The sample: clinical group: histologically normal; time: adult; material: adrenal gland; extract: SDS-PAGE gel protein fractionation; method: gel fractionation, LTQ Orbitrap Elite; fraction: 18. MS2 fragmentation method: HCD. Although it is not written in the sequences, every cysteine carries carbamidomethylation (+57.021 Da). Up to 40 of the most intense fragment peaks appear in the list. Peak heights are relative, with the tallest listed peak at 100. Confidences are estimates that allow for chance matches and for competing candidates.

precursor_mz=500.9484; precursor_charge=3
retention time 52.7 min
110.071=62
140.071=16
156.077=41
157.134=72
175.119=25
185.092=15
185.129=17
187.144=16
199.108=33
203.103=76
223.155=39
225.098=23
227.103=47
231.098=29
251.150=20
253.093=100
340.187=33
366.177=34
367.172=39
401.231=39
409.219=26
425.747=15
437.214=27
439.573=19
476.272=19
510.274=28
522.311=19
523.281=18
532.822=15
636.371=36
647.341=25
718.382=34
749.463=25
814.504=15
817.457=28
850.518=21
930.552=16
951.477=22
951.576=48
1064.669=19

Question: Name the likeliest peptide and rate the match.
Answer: {"ALDHITTLLRPGGH": "99%"}

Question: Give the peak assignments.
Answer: 110.071 [imm H], 156.077 [y1], 157.134 [a2], 185.129 [b2], 366.177 [internal-LDH], 367.172 [y4], 401.231 [y11^3+], 409.219 [a4], 425.747 [y8^2+], 437.214 [b4], 439.573 [y12^3+], 476.272 [y9^2+]